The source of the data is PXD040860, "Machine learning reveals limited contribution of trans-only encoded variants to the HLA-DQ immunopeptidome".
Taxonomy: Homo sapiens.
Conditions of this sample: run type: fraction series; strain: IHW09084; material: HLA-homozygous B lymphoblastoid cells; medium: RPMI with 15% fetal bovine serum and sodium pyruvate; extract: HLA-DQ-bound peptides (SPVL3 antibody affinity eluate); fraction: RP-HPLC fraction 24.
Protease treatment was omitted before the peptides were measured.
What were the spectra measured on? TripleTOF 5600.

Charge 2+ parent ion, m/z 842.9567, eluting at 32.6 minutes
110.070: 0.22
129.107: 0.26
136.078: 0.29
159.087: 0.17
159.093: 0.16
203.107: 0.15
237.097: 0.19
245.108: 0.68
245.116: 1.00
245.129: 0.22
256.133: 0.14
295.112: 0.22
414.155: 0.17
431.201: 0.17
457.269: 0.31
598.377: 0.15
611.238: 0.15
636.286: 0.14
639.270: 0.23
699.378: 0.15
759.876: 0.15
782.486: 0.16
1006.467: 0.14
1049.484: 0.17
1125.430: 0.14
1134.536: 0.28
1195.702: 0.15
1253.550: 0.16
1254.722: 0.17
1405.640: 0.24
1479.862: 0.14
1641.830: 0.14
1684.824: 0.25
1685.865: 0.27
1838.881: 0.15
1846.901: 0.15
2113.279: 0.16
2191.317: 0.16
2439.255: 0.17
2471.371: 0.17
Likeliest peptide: LAKWVAIQSVSAWPE, very likely, 90%
PTMs: none
Chemical formula: C80H121N19O21
Theoretical neutral mass: 1683.8984 Da
Species: Homo sapiens
Observed mass: 1683.899 Da
Residues whose order the peaks leave open: L1-V5, A6-I7, Q8-A12, P14-E15
Identified fragments:
110.070: 0.22 ?
129.107: 0.26 ?
136.078: 0.29 ?
159.087: 0.17 ?
159.093: 0.16 imm(W)
203.107: 0.15 ?
237.097: 0.19 ?
245.108: 0.68 ?
245.116: 1.00 y2
245.129: 0.22 ?
256.133: 0.14 ?
295.112: 0.22 ?
414.155: 0.17 ?
431.201: 0.17 y3
457.269: 0.31 ?
598.377: 0.15 b5
611.238: 0.15 ?
636.286: 0.14 ?
639.270: 0.23 ?
699.378: 0.15 ?
759.876: 0.15 ?
782.486: 0.16 b7
1006.467: 0.14 ?
1049.484: 0.17 ?
1125.430: 0.14 ?
1134.536: 0.28 ?
1195.702: 0.15 ?
1253.550: 0.16 ?
1254.722: 0.17 b12
1405.640: 0.24 ?
1479.862: 0.14 ?
1641.830: 0.14 ?
1684.824: 0.25 ?
1685.865: 0.27 ?
1838.881: 0.15 ?
1846.901: 0.15 ?
2113.279: 0.16 ?
2191.317: 0.16 ?
2439.255: 0.17 ?
2471.371: 0.17 ?